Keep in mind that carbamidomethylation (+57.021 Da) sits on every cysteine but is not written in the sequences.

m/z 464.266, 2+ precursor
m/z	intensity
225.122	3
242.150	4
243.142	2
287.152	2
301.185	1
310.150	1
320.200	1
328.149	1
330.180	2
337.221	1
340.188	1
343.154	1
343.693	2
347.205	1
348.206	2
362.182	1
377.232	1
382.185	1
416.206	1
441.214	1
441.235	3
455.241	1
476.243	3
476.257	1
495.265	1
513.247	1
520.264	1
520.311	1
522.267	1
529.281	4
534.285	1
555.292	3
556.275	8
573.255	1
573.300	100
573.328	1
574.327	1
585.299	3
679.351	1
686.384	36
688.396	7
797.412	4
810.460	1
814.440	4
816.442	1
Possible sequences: {"LQIPETAR": "50%", "LQIPEATR": "50%"}
Neutral mass: 926.517 Da
Annotation (top candidate): [(347.205, "y3"), (476.243, "y4"), (573.300, "y5"), (287.152, "y5^2"), (686.384, "y6"), (343.693, "y6^2"), (814.440, "y7"), (242.150, "b2"), (330.180, "y3-NH3"), (555.292, "y5-H2O"), (556.275, "y5-NH3"), (797.412, "y7-NH3"), (225.122, "b2-NH3"), (337.221, "b3-H2O"), (328.149, "internal PET"), (340.188, "internal IPE"), (441.235, "internal IPET")]

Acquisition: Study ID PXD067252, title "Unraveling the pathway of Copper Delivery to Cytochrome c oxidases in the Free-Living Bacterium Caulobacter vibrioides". Species: Caulobacter vibrioides NA1000. Recorded for this sample: strain: NA1000; material: whole cells. The digest was prepared with trypsin. The mass spectrometer used for acquisition was timsTOF Pro.